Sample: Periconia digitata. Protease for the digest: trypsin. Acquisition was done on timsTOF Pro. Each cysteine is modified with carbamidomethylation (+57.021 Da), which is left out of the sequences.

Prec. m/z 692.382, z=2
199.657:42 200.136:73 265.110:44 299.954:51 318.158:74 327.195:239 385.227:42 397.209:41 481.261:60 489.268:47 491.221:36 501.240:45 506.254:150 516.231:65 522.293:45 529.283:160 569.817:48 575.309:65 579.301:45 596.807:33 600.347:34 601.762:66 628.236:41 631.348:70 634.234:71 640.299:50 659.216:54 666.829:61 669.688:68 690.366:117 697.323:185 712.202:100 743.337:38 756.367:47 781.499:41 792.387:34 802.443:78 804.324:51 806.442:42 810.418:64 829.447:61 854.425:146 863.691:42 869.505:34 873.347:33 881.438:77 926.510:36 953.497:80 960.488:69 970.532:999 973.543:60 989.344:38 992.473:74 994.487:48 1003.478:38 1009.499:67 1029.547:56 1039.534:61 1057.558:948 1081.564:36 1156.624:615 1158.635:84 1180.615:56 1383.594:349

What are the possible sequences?
NIVSPAIEAWVGK, 0.99

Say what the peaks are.
200.136 (a2); 327.195 (b3); 397.209 (b4-NH3); 529.283 (y10++); 569.817 (y11-H2O++); 802.443 (y7); 806.442 (b8-H2O); 953.497 (y9-NH3); 970.532 (y9); 1039.534 (y10-H2O); 1057.558 (y10); 1081.564 (b10); 1156.624 (y11); 1180.615 (b11)